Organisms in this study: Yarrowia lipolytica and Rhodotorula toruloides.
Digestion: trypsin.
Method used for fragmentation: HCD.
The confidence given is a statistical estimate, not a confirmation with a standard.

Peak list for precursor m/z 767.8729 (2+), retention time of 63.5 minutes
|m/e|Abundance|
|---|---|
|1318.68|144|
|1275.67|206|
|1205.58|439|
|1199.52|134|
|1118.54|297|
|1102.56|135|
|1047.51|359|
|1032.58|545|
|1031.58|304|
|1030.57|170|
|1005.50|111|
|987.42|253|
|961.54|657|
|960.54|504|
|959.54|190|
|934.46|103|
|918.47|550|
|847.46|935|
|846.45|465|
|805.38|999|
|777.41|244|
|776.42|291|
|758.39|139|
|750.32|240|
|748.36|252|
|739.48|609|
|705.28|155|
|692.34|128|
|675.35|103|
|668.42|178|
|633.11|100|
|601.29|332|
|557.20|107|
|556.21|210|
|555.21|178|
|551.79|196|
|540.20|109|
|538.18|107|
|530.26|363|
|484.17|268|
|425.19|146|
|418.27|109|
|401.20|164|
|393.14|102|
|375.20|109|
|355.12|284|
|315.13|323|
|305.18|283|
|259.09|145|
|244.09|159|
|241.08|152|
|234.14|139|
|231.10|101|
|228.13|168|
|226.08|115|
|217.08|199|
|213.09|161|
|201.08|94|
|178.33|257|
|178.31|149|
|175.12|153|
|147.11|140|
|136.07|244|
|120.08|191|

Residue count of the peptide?
14 residues in total.

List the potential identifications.
SELSAELGFAPEER (confidence 99%)

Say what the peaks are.
120.08 → Imm-F
175.12 → y1
217.08 → b2
401.20 → int ELSA
530.26 → y4
601.29 → y5
748.36 → y6
805.38 → y7
918.47 → y8
934.46 → b9
1005.50 → b10
1047.51 → y9
1102.56 → b11
1118.54 → y10
1205.58 → y11
1318.68 → y12

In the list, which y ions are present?
y1, y4, y5, y6, y7, y8, y9, y10, y11 and y12.